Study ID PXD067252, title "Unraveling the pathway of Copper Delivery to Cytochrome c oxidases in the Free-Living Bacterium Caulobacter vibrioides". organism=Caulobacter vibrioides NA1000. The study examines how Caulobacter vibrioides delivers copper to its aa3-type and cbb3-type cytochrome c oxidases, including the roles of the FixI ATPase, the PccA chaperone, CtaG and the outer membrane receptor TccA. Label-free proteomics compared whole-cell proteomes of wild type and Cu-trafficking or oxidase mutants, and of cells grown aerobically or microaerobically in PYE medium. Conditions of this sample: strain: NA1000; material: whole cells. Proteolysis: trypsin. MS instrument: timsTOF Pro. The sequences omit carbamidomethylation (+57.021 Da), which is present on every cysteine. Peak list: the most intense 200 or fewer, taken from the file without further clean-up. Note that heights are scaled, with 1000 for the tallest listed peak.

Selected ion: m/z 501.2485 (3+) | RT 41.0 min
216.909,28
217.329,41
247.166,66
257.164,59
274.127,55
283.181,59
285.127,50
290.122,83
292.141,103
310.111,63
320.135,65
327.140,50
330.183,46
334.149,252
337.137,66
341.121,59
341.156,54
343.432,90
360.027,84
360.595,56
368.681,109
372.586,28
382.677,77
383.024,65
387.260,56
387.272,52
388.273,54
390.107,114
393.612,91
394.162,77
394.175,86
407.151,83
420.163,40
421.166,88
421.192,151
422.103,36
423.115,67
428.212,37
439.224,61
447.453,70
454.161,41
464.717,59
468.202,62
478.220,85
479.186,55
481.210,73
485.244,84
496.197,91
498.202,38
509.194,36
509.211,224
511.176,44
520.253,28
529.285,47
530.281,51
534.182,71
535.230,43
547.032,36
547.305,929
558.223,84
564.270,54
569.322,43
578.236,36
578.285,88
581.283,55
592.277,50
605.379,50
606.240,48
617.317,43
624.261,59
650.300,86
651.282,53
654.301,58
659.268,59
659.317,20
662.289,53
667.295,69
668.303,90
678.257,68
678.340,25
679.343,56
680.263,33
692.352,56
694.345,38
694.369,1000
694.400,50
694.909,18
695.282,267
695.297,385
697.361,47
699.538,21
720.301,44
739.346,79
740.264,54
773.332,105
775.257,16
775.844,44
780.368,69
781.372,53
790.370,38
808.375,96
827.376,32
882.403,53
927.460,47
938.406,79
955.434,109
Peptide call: AQHGDWIFCLVR
Posterior probability: 75%
Observed mass: 1500.724 Da
Matched peaks: 257.164: y2-NH3; 320.135: b3-NH3; 387.272: y3; 421.192: int. IFC; 478.220: b8(2+); 496.197: int. HGDW; 509.211: b5; 530.281: y4-NH3; 547.305: y4; 667.295: a6; 678.257: b6-NH3; 694.369: y5; 695.297: b6; 790.370: b7-H2O; 808.375: b7; 938.406: b8-NH3; 955.434: b8